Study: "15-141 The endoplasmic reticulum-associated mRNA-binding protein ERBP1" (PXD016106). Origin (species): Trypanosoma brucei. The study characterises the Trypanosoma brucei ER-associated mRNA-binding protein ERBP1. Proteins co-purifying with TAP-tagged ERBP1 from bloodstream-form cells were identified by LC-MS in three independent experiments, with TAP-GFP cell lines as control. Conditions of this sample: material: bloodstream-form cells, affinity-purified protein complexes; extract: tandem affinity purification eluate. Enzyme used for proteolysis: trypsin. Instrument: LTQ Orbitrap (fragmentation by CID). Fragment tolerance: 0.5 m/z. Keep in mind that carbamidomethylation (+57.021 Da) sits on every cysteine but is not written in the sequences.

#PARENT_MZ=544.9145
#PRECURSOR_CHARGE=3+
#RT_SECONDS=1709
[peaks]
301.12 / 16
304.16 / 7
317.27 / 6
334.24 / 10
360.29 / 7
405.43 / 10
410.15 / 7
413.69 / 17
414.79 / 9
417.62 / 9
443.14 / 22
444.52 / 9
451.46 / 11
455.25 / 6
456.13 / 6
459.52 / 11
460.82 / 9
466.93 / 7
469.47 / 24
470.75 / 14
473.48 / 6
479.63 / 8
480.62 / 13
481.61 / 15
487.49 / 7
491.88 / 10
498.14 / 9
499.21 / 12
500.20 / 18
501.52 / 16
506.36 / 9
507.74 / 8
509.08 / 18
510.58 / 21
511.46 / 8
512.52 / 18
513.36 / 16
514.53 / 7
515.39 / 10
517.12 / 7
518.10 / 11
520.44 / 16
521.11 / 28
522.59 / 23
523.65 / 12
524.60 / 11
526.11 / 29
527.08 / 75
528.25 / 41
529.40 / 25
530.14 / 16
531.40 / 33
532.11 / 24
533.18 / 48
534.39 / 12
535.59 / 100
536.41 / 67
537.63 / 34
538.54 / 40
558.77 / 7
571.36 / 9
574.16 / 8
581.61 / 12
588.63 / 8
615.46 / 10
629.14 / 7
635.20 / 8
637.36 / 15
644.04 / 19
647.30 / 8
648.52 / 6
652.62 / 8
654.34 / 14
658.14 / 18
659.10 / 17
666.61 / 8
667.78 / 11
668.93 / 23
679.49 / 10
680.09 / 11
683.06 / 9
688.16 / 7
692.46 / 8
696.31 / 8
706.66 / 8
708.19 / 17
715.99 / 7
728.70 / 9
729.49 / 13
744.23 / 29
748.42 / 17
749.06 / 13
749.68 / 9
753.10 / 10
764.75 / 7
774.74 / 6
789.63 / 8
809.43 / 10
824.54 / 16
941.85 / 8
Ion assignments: 533.18 (y5) | 696.31 (y6 +Y) | 748.42 (y12++) | 301.12 (b2 +HY) | 809.43 (b6) | 405.43 (b6++) | 469.47 (b7++ +Q) | 644.04 (b10++ +YGE) | 679.49 (b11++ +A)
Candidate: HYEELHQYGEAEK
Confidence in the match: very strong, 99%
PTMs: none
Calculated mass: 1631.7216 Da
Matched intensity: 10%
Bond coverage: 7 of 12
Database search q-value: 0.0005
Observed mass: 1631.722 Da